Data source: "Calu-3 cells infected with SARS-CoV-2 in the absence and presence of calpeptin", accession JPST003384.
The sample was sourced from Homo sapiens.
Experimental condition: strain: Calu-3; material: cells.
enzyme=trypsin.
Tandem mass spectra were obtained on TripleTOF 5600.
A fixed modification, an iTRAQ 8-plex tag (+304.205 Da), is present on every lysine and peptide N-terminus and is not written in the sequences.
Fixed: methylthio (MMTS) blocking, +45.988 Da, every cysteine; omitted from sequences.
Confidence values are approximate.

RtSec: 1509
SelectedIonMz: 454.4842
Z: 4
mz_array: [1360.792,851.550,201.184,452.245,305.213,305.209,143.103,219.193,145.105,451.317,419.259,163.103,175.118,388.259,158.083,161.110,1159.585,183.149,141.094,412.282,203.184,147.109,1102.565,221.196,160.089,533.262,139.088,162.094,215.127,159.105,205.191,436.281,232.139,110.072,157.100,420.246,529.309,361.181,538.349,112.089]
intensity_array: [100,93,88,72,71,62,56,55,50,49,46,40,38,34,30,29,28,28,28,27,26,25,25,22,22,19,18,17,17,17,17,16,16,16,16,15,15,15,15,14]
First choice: M(ox)FGGPGTASRPSSSR - highly likely, 90%
Modified residues: oxidation on M1
Mass error: +1.6 ppm
Backbone bonds with an ion: 5 of 14
Protein match: Vimentin (VIM, P08670)
Organism: Homo sapiens
Fragment matches: 175.118 [y1]; 305.213 [whole tag]; 452.245 [b1]; 533.262 [y5]; 1102.565 [y11]; 1159.585 [y12]